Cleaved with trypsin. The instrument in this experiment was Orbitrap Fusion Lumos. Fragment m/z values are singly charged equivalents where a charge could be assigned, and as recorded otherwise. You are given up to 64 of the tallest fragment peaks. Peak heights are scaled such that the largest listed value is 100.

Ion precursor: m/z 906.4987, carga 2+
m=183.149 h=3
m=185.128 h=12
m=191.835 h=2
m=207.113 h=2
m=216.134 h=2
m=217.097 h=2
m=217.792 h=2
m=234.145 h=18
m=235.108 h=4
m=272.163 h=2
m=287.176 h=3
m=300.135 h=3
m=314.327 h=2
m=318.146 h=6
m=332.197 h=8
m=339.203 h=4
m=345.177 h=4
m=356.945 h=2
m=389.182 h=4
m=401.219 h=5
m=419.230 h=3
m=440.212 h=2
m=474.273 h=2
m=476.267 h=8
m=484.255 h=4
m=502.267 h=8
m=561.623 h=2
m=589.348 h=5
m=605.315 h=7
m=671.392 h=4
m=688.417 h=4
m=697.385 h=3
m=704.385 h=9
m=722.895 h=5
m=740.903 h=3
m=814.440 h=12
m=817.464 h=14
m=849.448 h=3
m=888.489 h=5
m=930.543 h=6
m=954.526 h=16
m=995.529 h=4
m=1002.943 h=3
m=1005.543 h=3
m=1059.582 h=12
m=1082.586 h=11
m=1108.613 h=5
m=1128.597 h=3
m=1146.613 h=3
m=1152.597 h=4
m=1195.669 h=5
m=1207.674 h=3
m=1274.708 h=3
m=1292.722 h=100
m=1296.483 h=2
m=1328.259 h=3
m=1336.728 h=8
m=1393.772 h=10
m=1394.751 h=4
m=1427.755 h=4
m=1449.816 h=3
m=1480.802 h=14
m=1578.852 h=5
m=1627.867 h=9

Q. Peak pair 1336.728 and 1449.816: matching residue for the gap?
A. The spacing of 113.088 matches leucine or isoleucine (L/I), whose residue mass is 113.084.

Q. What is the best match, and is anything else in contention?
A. AIFSTPLQHIVELESK 0.99

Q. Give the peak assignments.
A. {"234.145": "y2+", "476.267": "y4+", "605.315": "y5+", "704.385": "y6+", "817.464": "y7+", "954.526": "y8+", "1082.586": "y9+", "1195.669": "y10+", "1292.722": "y11+", "1393.772": "y12+", "697.385": "y12++", "1480.802": "y13+", "740.903": "y13++", "1627.867": "y14+", "814.440": "y14++", "185.128": "b2+", "332.197": "b3+", "419.230": "b4+", "995.529": "b9+", "1108.613": "b10+", "1207.674": "b11+", "1336.728": "b12+", "1449.816": "b13+", "1578.852": "b14+", "216.134": "y2-H2O+", "345.177": "y3-H2O+", "1274.708": "y11-H2O+", "401.219": "b4-H2O+", "502.267": "b5-H2O+", "207.113": "int FS-CO", "217.097": "int FS-H2O", "235.108": "int FS", "339.203": "int PLQ", "589.348": "int PLQHI", "688.417": "int PLQHIV"}